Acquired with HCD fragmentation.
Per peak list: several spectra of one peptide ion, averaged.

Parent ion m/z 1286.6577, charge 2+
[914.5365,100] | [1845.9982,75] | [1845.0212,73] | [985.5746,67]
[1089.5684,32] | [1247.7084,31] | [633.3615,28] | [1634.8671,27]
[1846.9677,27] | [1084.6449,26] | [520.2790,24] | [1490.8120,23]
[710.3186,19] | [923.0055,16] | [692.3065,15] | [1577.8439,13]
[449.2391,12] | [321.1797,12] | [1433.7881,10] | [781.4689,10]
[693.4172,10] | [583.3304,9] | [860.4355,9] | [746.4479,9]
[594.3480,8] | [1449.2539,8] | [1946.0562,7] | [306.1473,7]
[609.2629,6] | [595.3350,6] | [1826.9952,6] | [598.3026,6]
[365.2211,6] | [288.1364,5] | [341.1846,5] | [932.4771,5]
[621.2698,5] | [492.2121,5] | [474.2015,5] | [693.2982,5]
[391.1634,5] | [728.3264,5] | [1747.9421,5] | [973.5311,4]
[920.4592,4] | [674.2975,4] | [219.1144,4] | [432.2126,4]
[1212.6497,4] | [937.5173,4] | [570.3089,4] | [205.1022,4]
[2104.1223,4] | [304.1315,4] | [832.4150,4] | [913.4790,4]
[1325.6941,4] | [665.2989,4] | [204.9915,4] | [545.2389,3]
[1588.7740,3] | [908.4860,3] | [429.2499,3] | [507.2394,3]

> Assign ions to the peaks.
321.1797 [y3] | 449.2391 [y4] | 520.2790 [y5] | 633.3615 [y6] | 746.4479 [y7] | 914.5365 [y9] | 985.5746 [y10] | 1084.6449 [y11] | 1247.7084 [y12] | 1433.7881 [y13] | 1490.8120 [y14] | 1577.8439 [y15] | 1634.8671 [y16] | 1747.9421 [y17] | 923.0055 [y18^2] | 1946.0562 [y19] | 973.5311 [y19^2] | 2104.1223 [y21] | 219.1144 [b2] | 306.1473 [b3] | 728.3264 [b7] | 432.2126 [y4-NH3] | 1826.9952 [y18-H2O] | 288.1364 [b3-H2O] | 710.3186 [b7-H2O] | 920.4592 [b9-H2O] | 598.3026 [internal PLGSGW]

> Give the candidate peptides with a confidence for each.
FASYGTTPLGSGWYVAPAILAQSSK (0.99)

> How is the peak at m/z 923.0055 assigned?
The m/z 923.0055 peak is y18^2, meaning the last 18 residues (PLGSGWYVAPAILAQSSK), charge 2+.

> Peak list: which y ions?
y3, y4, y5, y6, y7, y9, y10, y11, y12, y13, y14, y15, y16, y17, y18, y19 and y21.

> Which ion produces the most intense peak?
You are looking at y9 at m/z 914.5365, which corresponds to the last 9 residues (PAILAQSSK), charge 1+.

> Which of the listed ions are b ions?
b2, b3 and b7.